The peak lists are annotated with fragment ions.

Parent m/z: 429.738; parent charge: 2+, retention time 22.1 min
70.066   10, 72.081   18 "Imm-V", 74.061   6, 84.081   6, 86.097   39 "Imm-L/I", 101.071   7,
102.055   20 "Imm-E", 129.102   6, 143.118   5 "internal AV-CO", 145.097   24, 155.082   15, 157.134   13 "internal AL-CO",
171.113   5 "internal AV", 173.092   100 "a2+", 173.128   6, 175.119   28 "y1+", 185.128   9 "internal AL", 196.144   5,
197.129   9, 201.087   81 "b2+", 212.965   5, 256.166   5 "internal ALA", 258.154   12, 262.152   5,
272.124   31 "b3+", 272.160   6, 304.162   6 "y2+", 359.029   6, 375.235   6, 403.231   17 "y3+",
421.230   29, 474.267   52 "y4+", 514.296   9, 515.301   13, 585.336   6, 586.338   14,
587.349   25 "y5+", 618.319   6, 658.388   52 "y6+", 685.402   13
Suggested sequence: AEALAVER
Posterior probability: 0.99
Runners-up: none in contention
Modified residues: none | Molecular formula: C36H63N11O13 | Explained intensity: 69% | Bond coverage: 6 of 7 | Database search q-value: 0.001 | Protein: Lon protease homolog, mitochondrial (LONP1, Q59HJ6) | Location: 954-961 | Species: Bos taurus | Stretches of unproven order: A1-E2

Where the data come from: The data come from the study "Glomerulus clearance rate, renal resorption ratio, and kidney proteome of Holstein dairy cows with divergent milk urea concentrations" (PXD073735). The sample was taken from Bos taurus. Experimental condition: strain: German Holstein; material: kidney cortex and medulla; medium: total mixed ration, 15% crude protein. Cleaved with trypsin. Spectra from Q Exactive HF.